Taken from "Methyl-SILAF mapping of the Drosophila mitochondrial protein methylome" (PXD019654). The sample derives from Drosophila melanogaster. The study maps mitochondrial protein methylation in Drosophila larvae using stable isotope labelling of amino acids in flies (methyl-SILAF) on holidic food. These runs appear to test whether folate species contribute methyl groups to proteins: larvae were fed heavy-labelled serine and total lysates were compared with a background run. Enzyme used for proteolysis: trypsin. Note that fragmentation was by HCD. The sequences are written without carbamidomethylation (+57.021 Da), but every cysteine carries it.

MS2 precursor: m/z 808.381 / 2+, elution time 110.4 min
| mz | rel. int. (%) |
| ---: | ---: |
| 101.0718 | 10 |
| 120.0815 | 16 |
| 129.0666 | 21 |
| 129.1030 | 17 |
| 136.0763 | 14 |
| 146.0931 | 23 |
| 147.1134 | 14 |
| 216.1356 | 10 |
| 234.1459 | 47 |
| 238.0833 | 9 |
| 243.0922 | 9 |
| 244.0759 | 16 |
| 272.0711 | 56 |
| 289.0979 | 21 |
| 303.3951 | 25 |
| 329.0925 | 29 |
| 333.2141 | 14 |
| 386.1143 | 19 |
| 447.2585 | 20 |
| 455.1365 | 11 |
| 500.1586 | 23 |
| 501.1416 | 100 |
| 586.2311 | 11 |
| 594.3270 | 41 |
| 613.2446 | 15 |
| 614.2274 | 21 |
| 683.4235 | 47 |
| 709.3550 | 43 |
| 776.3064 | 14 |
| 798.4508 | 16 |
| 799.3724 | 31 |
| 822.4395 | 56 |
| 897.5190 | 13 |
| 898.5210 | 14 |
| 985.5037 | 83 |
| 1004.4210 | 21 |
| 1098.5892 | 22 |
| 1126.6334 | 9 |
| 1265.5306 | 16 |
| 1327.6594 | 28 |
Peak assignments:
147.1134	y1 +K
234.1459	y2 +S
333.2141	y3 +V
447.2585	y4 +N
594.3270	y5 +F
709.3550	y6 +D
822.4395	y7 +L
985.5037	y8 +Y
1098.5892	y9 +I
1327.6594	y12 +GGD
289.0979	b2 +QC
129.1030	y1-H2O
216.1356	y2-H2O
272.0711	b2-NH3
329.0925	b3-NH3
386.1143	b4-NH3
500.1586	b5-H2O
501.1416	b5-NH3
613.2446	b6-H2O
614.2274	b6-NH3
776.3064	b7-H2O
1004.4210	b9-H2O
1265.5306	b11-H2O
101.0718	a1
799.3724	precursor-H2O^2
120.0815	imm(F)
136.0763	imm(Y)
Proposed peptide: QCGGDIYLDFNVSK 99%
Elemental formula: C70H106N18O24S | Calculated monoisotopic mass: 1614.7348 Da | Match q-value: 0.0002 | Protein match: L-2-hydroxyglutarate dehydrogenase, mitochondrial (L2HGDH, Q9VJ28) | Residues: 202-215 | Precursor neutral mass: 1614.747 Da | Residues the ladder does not order: Q1-C2, G3-D5